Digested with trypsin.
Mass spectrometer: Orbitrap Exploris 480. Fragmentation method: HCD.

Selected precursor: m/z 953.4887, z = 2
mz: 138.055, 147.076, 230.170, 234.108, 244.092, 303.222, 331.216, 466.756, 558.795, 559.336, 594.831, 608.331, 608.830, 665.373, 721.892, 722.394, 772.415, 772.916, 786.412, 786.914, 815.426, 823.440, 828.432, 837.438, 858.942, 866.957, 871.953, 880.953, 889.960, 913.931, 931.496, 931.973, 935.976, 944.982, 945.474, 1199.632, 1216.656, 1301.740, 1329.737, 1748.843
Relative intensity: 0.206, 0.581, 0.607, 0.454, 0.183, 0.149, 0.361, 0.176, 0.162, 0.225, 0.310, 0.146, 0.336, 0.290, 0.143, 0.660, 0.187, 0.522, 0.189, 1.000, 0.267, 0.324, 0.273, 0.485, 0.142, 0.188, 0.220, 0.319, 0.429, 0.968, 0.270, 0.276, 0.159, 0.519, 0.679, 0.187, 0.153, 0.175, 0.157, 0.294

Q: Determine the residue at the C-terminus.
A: Glutamine, i.e. Q.

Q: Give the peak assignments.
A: y1 +Q (147.076), y2 +S (234.108), b1 +[+229.1629]-T (331.216), b6 (931.496), b8++ +GQ (558.795), b9++ +V (608.331), b11++ +IN (721.892), b12++ +E (786.412), b13-NH3++ (828.432), a1 (303.222), precursor-NH3++ (944.982), whole tag (230.170)

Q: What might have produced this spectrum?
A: [+229.1629]-TVETRDGQVINETSQ, almost certain

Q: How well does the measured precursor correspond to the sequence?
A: From the calculated m/z, 953.4894, an error of -0.7 ppm follows.

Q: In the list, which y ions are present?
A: y1 and y2.

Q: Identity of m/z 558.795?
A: The m/z 558.795 peak is b8++, meaning the first 8 residues (TVETRDGQ), charge 2+.

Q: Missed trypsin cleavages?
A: No cut occurred after R5, so the count is 1.